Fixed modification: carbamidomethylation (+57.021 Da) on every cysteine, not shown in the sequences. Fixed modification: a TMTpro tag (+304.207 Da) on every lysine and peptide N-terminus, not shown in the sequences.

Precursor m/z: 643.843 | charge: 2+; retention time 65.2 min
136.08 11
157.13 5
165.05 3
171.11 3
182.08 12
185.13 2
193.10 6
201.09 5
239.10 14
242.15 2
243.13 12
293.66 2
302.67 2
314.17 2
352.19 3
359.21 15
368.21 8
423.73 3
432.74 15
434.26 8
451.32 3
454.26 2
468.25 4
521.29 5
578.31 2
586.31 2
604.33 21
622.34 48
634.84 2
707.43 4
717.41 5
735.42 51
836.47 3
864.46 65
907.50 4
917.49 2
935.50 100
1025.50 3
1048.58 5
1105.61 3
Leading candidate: ESTLEAIGY
Conf.: very high, 99%
Competing matches: nothing close
Modifications: only the fixed ones; Backbone bonds with an ion: 8 of 8; Taxon: Mus musculus; Cleavage: one end was not made by the enzyme; Residues the ladder does not order: none
Fragment annotation: [(136.08, "Y immonium"), (157.13, "internal-AI-CO"), (171.11, "internal-IG"), (182.08, "y1"), (185.13, "internal-AI"), (201.09, "internal-EA"), (239.10, "y2"), (242.15, "internal-AIG"), (243.13, "internal-LE"), (314.17, "internal-LEA"), (352.19, "y3"), (434.26, "b1"), (521.29, "b2"), (604.33, "b3-H2O"), (622.34, "b3"), (634.84, "prec-H2O(2+)"), (707.43, "a4"), (717.41, "b4-H2O"), (735.42, "b4"), (836.47, "a5"), (864.46, "b5"), (907.50, "a6"), (917.49, "b6-H2O"), (935.50, "b6"), (1048.58, "b7"), (1105.61, "b8")]

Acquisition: Origin (species): Mus musculus. The sample: extract: streptavidin-enriched biotinylated proteins; fraction: fraction 3. Digestion: trypsin. MS/MS fragmentation: HCD.